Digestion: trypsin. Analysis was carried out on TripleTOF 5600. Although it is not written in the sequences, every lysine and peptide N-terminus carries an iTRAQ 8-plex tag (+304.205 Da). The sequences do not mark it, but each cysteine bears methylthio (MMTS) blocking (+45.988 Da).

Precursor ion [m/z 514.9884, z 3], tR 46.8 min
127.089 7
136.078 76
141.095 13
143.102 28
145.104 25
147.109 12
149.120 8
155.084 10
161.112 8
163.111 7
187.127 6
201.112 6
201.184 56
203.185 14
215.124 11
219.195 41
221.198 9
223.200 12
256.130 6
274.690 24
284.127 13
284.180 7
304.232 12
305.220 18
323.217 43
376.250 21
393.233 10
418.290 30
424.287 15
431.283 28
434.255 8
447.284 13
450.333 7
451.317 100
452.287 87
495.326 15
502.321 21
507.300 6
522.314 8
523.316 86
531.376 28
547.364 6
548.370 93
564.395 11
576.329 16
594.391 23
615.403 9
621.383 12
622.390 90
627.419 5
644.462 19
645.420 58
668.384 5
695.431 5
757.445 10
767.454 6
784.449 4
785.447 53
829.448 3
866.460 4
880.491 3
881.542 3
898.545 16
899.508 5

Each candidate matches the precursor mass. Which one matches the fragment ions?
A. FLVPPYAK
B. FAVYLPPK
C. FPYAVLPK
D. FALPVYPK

Candidate B: FAVYLPPK.

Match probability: 99%
Ion assignments: immonium Y at 136.08; y2^2 at 274.69; y3^2 at 323.22; a1 at 424.29; y1 at 451.32; b1 at 452.29; a2 at 495.33; b2 at 523.32; y2 at 548.37; a3 at 594.39; b3 at 622.39; y3 at 645.42; b4-H2O at 767.45; b4 at 785.45; b5 at 898.55